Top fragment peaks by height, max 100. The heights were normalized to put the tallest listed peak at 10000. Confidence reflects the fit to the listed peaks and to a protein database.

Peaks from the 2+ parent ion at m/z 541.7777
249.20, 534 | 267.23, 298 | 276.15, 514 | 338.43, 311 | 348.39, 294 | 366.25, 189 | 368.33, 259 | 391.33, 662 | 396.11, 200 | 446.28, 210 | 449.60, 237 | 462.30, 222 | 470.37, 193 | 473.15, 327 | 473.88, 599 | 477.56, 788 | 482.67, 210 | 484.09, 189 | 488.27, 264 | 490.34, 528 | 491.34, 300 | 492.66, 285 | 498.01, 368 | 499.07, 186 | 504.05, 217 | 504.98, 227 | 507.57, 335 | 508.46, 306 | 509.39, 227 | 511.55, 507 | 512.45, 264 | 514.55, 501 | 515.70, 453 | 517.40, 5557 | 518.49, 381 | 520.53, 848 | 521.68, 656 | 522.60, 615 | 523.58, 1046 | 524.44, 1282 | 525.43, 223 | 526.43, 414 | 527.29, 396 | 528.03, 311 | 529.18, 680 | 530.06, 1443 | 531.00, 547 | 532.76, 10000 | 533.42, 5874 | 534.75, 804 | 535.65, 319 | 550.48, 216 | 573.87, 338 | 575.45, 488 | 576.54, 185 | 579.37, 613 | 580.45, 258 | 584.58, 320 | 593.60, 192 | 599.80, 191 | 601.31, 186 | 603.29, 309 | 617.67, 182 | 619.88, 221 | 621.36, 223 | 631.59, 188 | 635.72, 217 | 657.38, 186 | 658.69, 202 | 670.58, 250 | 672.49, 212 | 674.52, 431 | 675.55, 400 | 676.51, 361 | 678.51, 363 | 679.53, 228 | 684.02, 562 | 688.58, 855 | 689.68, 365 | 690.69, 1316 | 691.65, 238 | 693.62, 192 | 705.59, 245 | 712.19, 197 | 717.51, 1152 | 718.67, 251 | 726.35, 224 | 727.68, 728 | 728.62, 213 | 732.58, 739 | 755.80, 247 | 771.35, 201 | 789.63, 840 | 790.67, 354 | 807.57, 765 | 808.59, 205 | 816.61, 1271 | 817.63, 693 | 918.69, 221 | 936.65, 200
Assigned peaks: 391.33 [y3 +DEK]; 490.34 [y4 +V]; 717.51 [y6 +NL]; 816.61 [y7 +V]; 267.23 [b2 +EH]; 807.57 [b7]; 249.20 [b2-H2O]; 348.39 [b3-H2O]; 462.30 [b4-H2O]; 575.45 [b5-H2O]; 674.52 [b6-H2O]; 789.63 [b7-H2O]; 532.76 [prec-H2O 2+]; 718.67 [y6 isotope]; 790.67 [b7-H2O isotope]; 808.59 [b7 isotope]; 817.63 [y7 isotope]
Match: EHVNLVDEK
Match confidence: 0.99
Alternatives: none in contention
Modifications: none; Molecular formula: C46H75N13O17; Intensity explained: 31%; Backbone bonds with an ion: 5 of 8; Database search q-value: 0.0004; Observed mass: 1081.541 Da; Order not shown by the fragments: E1-H2, N4-L5, E8-K9

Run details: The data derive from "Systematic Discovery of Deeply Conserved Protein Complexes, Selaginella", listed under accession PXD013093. Species: Selaginella moellendorffii. The sample: run type: fraction series; material: green tissue; extract: native protein extract, size exclusion chromatography; fraction: SEC fraction 06. For digestion, trypsin was used. Instrument used: Orbitrap Fusion Lumos. The fragment scans are low resolution (about ±0.5 m/z).